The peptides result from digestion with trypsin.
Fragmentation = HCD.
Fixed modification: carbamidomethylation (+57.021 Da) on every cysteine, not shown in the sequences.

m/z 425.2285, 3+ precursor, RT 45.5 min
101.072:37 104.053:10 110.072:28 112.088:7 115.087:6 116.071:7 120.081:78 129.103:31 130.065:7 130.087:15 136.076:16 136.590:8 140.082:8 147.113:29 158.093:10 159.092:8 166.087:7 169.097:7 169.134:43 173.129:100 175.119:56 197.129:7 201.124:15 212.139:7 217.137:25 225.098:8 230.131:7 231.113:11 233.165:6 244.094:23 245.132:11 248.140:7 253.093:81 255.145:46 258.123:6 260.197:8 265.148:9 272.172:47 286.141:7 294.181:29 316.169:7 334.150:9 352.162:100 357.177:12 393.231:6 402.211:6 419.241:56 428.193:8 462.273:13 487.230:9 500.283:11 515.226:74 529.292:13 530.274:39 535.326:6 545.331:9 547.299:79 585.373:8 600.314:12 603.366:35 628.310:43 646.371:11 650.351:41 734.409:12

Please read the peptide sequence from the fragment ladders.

Converting the precursor at m/z 425.2285 (3+) to neutral mass gives 1272.664 Da.

y series read C-terminus first; origin at water plus a proton (19.018):
y1 175.119: +156.101 = R
y2 272.172: +97.053 = P
y3 419.241: +147.069 = F
y4 547.299: +128.058 = Q
y5 646.371: +99.072 = V
From the end of the y ladder to the whole peptide (MH+): 627.30 = residues not identified by this step

b ions in order from the N-terminus, measured from a proton (1.007):
b2 253.093: +252.086 = possibly D + H
b3 352.162: +99.069 = V
b4 515.226: +163.064 = Y
b5 628.310: +113.084 = L/I

Putting the steps together: [252.086 Da]VYLVQFPR. This is not a full sequence. I and L are not distinguished.

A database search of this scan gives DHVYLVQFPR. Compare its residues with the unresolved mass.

DH accounts for the 252.086 gap (calc. 252.086).
Peptide mass: 1272.662 Da (calculated).

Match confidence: high
Annotated peaks: 175.119 is y1; 272.172 is y2; 136.590 is y2(2+); 419.241 is y3; 547.299 is y4; 646.371 is y5; 253.093 is b2; 352.162 is b3; 515.226 is b4; 628.310 is b5; 158.093 is y1-17; 255.145 is y2-17; 402.211 is y3-17; 529.292 is y4-18; 530.274 is y4-17; 334.150 is b3-18; 225.098 is a2; 487.230 is a4; 600.314 is a5; 101.072 is Q immonium; 110.072 is H immonium; 112.088 is R-17 immonium; 120.081 is F immonium; 136.076 is Y immonium